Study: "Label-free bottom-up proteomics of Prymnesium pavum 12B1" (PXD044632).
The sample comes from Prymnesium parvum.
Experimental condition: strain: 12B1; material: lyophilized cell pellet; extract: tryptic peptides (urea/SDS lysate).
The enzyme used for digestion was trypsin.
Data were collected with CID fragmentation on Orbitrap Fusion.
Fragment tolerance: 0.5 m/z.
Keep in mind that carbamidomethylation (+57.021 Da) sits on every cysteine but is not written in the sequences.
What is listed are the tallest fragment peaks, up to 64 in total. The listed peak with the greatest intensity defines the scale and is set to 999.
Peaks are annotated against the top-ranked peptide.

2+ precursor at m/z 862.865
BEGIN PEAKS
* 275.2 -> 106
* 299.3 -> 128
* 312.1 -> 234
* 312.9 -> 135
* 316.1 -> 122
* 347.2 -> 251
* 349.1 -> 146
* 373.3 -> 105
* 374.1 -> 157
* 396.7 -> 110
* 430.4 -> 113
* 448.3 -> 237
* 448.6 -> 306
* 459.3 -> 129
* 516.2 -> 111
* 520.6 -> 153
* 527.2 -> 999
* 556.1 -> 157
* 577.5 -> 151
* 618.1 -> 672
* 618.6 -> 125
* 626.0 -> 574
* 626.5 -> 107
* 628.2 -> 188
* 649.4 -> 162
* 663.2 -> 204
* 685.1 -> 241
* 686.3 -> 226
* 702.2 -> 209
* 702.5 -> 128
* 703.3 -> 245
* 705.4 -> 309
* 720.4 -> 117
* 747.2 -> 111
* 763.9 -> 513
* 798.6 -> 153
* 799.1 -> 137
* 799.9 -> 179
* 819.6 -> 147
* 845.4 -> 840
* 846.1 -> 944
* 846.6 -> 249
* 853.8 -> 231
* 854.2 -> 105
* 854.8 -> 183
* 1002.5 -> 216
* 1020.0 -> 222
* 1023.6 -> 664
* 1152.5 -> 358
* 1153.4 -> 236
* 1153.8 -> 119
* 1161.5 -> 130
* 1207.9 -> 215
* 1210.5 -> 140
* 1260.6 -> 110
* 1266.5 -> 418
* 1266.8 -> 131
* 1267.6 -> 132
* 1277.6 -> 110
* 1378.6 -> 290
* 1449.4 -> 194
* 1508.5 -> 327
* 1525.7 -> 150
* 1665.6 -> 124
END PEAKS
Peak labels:
m/z 347.2: y3+ +ATR
m/z 448.6: y4+ +T
m/z 577.5: y5+ +E
m/z 705.4: y6+ +Q
m/z 1023.6: y9+ +CSA
m/z 1152.5: y10+ +E
m/z 1266.5: y11+ +N
m/z 1525.7: y13+ +CV
m/z 459.3: b4+
m/z 702.2: b6+ +NE
m/z 1277.6: b11+
m/z 1378.6: b12+ +T
m/z 430.4: y4-H2O+
m/z 556.1: b5-NH3+
m/z 1002.5: b9-H2O+
m/z 1260.6: b11-NH3+
m/z 853.8: prec-H2O++
m/z 1153.4: y10+ 13C
Call: AQCVNECSAQETATR
ID confidence: 99%
Competing matches: nothing close
Elemental formula: C65H109N23O28S2
Intensity explained: 29%
Bonds covered: 8 of 14
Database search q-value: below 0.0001
Protein's organism: Prymnesium parvum
Neutral mass: 1723.715 Da
Stretches of unproven order: A1-Q2, C3-V4, C7-A9, A13-R15